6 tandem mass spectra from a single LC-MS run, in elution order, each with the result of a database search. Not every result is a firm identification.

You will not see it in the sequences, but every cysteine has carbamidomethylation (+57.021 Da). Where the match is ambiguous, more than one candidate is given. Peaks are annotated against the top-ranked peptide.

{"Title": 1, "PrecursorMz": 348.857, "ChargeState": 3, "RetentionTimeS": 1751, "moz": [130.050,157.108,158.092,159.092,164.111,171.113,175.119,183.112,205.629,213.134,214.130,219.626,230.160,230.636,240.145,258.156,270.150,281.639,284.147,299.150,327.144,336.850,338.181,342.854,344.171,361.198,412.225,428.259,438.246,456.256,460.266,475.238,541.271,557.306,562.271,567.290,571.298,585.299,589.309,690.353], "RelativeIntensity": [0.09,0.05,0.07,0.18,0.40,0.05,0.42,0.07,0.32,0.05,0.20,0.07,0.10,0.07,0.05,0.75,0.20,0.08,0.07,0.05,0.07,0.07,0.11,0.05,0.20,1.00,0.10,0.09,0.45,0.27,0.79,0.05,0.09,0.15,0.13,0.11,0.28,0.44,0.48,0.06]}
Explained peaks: y1 +R = 175.119; y2 +W = 361.198; y3 +V = 460.266; y3(2+) = 230.636; y4 +E = 589.309; y5 +T = 690.353; b2 +RT = 258.156; b4 +PT = 456.256; b5 +E = 585.299; y1-H2O = 157.108; y1-NH3 = 158.092; y2-NH3 = 344.171; y4-H2O = 571.298; b2-H2O = 240.145; b3-NH3 = 338.181; b4-H2O = 438.246; b4-H2O(2+) = 219.626; b5-H2O = 567.290; b5-H2O(2+) = 284.147; a2 = 230.160; a4 = 428.259; a5 = 557.306; parent-H2O(3+) = 342.854; imm. W = 159.092
What it could be:
* RTPTEVWR [99%]
Elemental formula: C46H73N15O13 | From protein: Ubiquitin carboxyl-terminal hydrolase 25 (USP25, Q9UHP3)

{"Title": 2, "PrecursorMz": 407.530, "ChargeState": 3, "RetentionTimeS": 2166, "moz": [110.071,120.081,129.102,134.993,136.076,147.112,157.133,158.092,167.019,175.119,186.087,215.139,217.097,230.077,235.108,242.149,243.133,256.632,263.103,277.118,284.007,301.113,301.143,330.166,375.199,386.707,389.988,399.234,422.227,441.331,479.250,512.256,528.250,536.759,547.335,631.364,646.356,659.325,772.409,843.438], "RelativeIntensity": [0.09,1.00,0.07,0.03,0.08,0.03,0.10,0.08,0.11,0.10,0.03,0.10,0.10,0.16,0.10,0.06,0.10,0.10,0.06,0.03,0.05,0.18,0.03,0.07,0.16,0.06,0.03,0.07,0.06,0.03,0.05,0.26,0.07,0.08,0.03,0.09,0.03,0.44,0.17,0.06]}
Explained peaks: y1 +R = 175.119; y3 +AE = 375.199; y4 +H = 512.256; y4(2+) = 256.632; y5 +F = 659.325; y5(2+) = 330.166; y6 +L = 772.409; y6(2+) = 386.707; y7 +A = 843.438; y7(2+) = 422.227; y8(2+) +N = 479.250; y9(2+) +D = 536.759; b2 +FD = 263.103; y1-NH3 = 158.092; y9-NH3(2+) = 528.250; a2 = 235.108; int. NA = 186.087; int. DN = 230.077; int. DNA = 301.113; imm. H = 110.071; imm. F = 120.081
What it could be:
* FDNALFHAER picked at isotope +1 [85%]
* anything else [15%]
Elemental formula: C55H78N16O16 | From protein: Amyloid protein-binding protein 2 (APPBP2, Q92624)

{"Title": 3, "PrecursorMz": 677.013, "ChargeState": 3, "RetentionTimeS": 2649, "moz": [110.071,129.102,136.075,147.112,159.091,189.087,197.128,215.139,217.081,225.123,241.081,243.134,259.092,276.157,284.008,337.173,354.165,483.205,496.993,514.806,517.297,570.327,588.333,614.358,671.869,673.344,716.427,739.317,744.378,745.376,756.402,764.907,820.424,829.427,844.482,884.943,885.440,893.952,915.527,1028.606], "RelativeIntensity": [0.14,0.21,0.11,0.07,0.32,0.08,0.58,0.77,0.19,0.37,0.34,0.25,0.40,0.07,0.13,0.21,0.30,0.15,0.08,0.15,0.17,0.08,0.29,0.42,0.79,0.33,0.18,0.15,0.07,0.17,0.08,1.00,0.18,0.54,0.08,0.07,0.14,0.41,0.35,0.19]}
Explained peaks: y1 +K = 147.112; y2 +E = 276.157; y4 +LQ = 517.297; y5 +A = 588.333; y6 +K = 716.427; y7 +Q = 844.482; y8 +A = 915.527; y9 +L = 1028.606; y9(2+) = 514.806; y11(2+) +AQ = 614.358; y12(2+) +D = 671.869; y13(2+) +W = 764.907; y14(2+) +E = 829.427; y15(2+) +E = 893.952; b2 +EL = 243.134; y1-H2O = 129.102; y5-H2O = 570.327; y13-NH3(2+) = 756.402; y14-H2O(2+) = 820.424; y15-H2O(2+) = 884.943; y15-NH3(2+) = 885.440; b2-H2O = 225.123; b3-H2O = 354.165; b4-H2O = 483.205; a2 = 215.139; int. EE-H2O = 241.081; int. EE = 259.092; imm. W = 159.091
What it could be:
* ELEEWDAQLAQKALQEK [99%]
Elemental formula: C89H141N23O31 | From protein: Ubiquitin carboxyl-terminal hydrolase 25 (USP25, Q9UHP3)

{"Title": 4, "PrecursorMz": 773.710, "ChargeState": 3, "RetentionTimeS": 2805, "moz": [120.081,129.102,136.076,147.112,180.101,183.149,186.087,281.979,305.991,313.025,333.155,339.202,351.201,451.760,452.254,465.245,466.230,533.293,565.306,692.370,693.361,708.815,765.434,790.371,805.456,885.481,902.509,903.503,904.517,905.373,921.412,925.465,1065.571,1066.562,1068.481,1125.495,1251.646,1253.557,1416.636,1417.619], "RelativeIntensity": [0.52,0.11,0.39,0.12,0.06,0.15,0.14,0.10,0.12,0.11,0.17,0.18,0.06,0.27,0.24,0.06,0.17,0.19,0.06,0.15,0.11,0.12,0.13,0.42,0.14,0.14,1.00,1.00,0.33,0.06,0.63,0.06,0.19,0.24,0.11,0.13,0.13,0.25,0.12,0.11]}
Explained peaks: y1 +K = 147.112; y3 +GF = 351.201; y4 +N = 465.245; y6 +QV = 692.370; y7 +L = 805.456; y8 +P = 902.509; y8(2+) = 451.760; y9 +Y = 1065.571; y9(2+) = 533.293; b11 = 1417.619; y1-H2O = 129.102; y8-NH3 = 885.481; b7-NH3 = 905.373; int. FGQ = 333.155; int. PLQ = 339.202; imm. F = 120.081; imm. Y = 136.076
What it could be:
* (+42.01)-KFENTEMFGQYPLQVNGFK [90%]
Elemental formula: C107H155N25O31S | From protein: Ubiquitin carboxyl-terminal hydrolase 25 (USP25, Q9UHP3)

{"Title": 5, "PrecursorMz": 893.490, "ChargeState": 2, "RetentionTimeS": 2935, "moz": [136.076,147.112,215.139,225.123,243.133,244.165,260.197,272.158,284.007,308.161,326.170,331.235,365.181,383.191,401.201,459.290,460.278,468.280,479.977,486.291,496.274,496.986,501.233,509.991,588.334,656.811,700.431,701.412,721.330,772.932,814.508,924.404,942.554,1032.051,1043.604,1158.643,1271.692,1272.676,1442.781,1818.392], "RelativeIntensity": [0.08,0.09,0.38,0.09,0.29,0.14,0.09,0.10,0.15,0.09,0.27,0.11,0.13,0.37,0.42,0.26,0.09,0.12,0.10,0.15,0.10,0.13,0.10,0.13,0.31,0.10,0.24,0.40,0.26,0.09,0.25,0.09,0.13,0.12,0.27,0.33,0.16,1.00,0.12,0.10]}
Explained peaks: y1 +K = 147.112; y2 +L = 260.197; y3 +A = 331.235; y4 +Q = 459.290; y5 +Q(+0.98) = 588.334; y6 +L = 701.412; y7 +I = 814.508; y8 +Q = 942.554; y9 +T = 1043.604; y10 +D = 1158.643; y11 +N = 1272.676; y13 +GI = 1442.781; b2 +EI = 243.133; b4 +TG = 401.201; b2-H2O = 225.123; b3-H2O = 326.170; b4-H2O = 383.191; b5-H2O = 496.274; a2 = 215.139; int. ITG = 272.158
What it could be:
* EITGINDTQILQ(+0.98)QALK [60%]
* EITGINDTQILQQ(+0.98)ALK [25%]
From protein: Ubiquitin carboxyl-terminal hydrolase 25 (USP25, Q9UHP3)

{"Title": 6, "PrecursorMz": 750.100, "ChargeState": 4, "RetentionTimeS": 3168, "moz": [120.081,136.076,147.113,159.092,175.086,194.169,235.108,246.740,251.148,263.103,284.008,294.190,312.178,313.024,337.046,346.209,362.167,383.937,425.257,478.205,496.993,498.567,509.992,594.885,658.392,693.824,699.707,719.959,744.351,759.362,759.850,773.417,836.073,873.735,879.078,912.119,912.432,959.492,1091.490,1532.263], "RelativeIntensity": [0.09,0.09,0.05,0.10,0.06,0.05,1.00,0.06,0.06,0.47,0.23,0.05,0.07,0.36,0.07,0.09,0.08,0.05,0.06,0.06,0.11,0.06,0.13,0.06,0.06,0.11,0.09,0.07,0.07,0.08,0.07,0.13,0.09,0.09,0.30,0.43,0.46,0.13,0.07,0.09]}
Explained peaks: y1 +K = 147.113; y3 +AQ = 346.209; y6 +AQL = 658.392; y7 +D = 773.417; y8 +W = 959.492; y22(3+) = 912.432; b2 +DF = 263.103; b3 +V = 362.167; a2 = 235.108; imm. F = 120.081; imm. W = 159.092
What it could be:
* DFVEEDN(+0.98)QRFEKELEEWDAQLAQK [50%]
* DFVEEDNQ(+0.98)RFEKELEEWDAQLAQK [30%]
* DFVEEDNQRFEKELEEWDAQLAQK picked at isotope +1 [10%]
From protein: Ubiquitin carboxyl-terminal hydrolase 25 (USP25, Q9UHP3)

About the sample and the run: Sampled organism(s): Homo sapiens. The peptides come from proteins digested with trypsin. Fragmentation type: HCD.